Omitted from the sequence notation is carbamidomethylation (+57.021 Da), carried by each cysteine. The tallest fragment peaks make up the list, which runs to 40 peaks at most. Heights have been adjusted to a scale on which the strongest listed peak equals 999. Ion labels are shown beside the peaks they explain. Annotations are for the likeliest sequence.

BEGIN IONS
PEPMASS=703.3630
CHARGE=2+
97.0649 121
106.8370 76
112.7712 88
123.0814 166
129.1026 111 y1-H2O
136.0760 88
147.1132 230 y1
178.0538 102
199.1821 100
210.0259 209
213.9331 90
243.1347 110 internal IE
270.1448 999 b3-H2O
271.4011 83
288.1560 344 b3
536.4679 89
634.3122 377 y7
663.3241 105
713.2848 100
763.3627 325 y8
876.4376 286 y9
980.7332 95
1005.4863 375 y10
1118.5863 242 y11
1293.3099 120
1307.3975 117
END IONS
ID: SSIIEIEGSANSAK
Probability correct: 90%
Modified residues: none
Measured neutral mass: 1404.711 Da
Residues the ladder does not order: S1-I3, G8-A13

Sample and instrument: Enzyme used for proteolysis: trypsin. The mass spectrometer used for acquisition was Q Exactive Plus. Multiply charged fragments may be listed at their singly charged m/z, since the data were charge-deconvoluted.